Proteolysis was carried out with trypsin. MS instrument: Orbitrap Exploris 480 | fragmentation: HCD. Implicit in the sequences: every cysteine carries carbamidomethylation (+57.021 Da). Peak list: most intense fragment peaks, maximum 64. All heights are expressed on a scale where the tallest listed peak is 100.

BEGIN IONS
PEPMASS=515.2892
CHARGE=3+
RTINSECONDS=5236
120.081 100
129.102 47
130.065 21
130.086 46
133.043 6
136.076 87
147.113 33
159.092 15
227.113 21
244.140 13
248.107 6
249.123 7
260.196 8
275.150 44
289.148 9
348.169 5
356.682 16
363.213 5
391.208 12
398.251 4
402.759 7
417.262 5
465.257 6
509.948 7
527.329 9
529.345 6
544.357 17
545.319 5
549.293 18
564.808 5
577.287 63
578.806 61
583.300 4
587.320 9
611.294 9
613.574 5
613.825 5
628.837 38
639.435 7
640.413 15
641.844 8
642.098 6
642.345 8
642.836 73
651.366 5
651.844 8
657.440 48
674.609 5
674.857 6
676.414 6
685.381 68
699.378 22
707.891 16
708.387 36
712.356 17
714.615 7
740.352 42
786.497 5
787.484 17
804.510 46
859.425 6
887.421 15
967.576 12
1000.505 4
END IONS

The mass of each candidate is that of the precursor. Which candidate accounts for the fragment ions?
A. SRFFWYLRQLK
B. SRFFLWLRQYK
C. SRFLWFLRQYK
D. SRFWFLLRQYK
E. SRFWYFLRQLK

E.

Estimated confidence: confident, 99%
Ions assigned: Imm-F = 120.081; y1-H2O = 129.102; y1-NH3 = 130.086; Imm-Y = 136.076; y1 = 147.113; Imm-W = 159.092; b2-NH3 = 227.113; b2 = 244.140; y2 = 260.196; b4++ = 289.148; a3 = 363.213; b3 = 391.208; LRQ internal = 398.251; y6++ = 402.759; FLR internal = 417.262; y4-NH3 = 527.329; y4 = 544.357; FLRQ internal = 545.319; a4 = 549.293; b4 = 577.287; b8++ = 578.806; y5-NH3 = 640.413; y9-NH3++ = 642.345; b9++ = 642.836; y5 = 657.440; b10++ = 699.378; a5 = 712.356; b5 = 740.352; y6-NH3 = 787.484; y6 = 804.510; a6 = 859.425; b6 = 887.421; y7 = 967.576; b7 = 1000.505